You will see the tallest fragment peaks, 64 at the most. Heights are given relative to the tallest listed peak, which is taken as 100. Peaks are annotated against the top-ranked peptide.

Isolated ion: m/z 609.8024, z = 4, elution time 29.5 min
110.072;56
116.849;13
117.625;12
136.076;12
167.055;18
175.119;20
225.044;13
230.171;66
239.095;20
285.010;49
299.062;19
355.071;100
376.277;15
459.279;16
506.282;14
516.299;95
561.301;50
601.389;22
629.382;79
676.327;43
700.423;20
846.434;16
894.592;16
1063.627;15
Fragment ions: [(175.119, "y1 +R"), (561.301, "y5"), (676.327, "y6 +D"), (846.434, "y8 +GL"), (459.279, "b3 +(+229.16)-GTA"), (516.299, "b4 +G"), (629.382, "b5 +L"), (700.423, "b6 +A"), (601.389, "a5"), (230.171, "tag ion")]
Likeliest peptide: (+229.16)-GTAGLAGTDGETTTQGLDGLSER [0.90]
Elemental formula: C96[13C]4H167N28[15N]O41; Calculated mass: 2435.1979 Da; Bond coverage: 8 of 22; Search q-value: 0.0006; Species: Danio rerio; Precursor neutral mass: 2435.180 Da; Residues whose order the peaks leave open: G1-A3, G7-Q15, G16-L17, G19-E22

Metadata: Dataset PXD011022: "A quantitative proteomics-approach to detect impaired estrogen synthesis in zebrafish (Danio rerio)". Sample source (organism): Danio rerio. Conditions of this sample: material: liver; time: 21 days exposure. enzyme=trypsin. Analysis was carried out on Q Exactive.